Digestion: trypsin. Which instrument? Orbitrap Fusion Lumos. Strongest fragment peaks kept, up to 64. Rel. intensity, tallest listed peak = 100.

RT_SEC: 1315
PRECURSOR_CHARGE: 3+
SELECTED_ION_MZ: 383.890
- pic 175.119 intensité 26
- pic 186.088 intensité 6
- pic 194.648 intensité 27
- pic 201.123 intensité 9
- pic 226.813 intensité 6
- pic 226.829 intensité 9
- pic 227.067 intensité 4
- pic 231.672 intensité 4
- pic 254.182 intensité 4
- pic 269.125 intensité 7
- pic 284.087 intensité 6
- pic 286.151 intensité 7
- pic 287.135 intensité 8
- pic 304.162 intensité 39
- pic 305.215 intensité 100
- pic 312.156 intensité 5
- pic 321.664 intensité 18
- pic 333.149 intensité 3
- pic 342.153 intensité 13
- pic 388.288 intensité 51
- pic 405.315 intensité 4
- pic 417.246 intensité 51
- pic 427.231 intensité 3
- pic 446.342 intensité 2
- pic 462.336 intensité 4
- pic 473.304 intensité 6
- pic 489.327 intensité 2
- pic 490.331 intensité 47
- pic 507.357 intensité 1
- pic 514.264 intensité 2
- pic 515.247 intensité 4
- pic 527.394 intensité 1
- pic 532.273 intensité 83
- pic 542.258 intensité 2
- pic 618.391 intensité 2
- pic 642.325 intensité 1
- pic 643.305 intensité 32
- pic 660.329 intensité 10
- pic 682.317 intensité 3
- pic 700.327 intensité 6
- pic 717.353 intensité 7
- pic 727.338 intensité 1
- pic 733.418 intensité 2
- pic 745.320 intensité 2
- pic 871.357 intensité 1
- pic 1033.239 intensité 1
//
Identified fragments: y1 175.119; y2 304.162; y3 417.246; y4 532.273; y5 660.329; y6 717.353; b2 490.331; b3 618.391; b4 733.418; y2-H2O 286.151; y2-NH3 287.135; y4-H2O 514.264; y4-NH3 515.247; y5-H2O 642.325; y5-NH3 643.305; y5-H2O^2 321.664; y6-NH3 700.327; b2-NH3 473.304; a1 405.315; a2 462.336; internal GQ 186.088; tag ion 305.215
Ranked matches:
1. K[+304.2071]GQDIER [95%]
Elemental formula: C42[13C]7H85N13[15N]2O16
Theoretical neutral mass: 1148.6474 Da
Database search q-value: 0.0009
Residues whose order the peaks leave open: none